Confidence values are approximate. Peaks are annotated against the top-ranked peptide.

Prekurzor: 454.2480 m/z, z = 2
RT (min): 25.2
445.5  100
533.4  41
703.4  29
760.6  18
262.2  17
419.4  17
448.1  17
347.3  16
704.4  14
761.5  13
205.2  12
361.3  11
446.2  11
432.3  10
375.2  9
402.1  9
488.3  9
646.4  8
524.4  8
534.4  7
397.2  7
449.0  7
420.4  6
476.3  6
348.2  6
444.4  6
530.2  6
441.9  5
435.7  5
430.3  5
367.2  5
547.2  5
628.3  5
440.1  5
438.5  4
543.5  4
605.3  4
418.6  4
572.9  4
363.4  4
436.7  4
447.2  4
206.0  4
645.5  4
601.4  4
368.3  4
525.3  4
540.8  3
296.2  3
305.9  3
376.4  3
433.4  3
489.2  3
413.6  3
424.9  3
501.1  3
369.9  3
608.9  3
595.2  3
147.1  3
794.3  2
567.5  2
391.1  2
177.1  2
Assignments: {"y1 +K": 147.1, "y3 +VD": 361.3, "y4 +A": 432.3, "y5 +T": 533.4, "y7 +GL": 703.4, "y8 +G": 760.6, "b2 +FG": 205.2, "b4 +GL": 375.2, "b5 +T": 476.3, "a2": 177.1, "y2 or b3": 262.2, "y6 or b7": 646.4, "precursor-H2O++": 445.5, "y4 iso1": 433.4, "y5 iso1": 534.4, "y7 iso1": 704.4}
Likeliest peptide: FGGLTAVDK (0.99)
Modified residues: none
Chemical formula: C41H66N10O13
Calculated monoisotopic mass: 906.4811 Da
Mass error: +0.4 ppm
Explained intensity: 53%
Backbone bonds with an ion: 6 of 8
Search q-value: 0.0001
Precursor neutral mass: 906.481 Da
Stretches of unproven order: G3-L4, V7-D8

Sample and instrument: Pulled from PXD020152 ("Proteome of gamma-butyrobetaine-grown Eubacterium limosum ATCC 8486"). The sample material stems from Eubacterium limosum. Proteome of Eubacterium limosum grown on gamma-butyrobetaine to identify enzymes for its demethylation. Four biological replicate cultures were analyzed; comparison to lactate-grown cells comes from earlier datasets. Recorded for this sample: strain: ATCC 8486; genome: CP019962.1; material: cells; treatment: gamma-butyrobetaine as growth substrate; dose: 50 mM; medium: defined anaerobic low salt medium. For digestion, trypsin was used. Data acquired on Orbitrap Fusion. The fragment scans are low resolution (about ±0.5 m/z).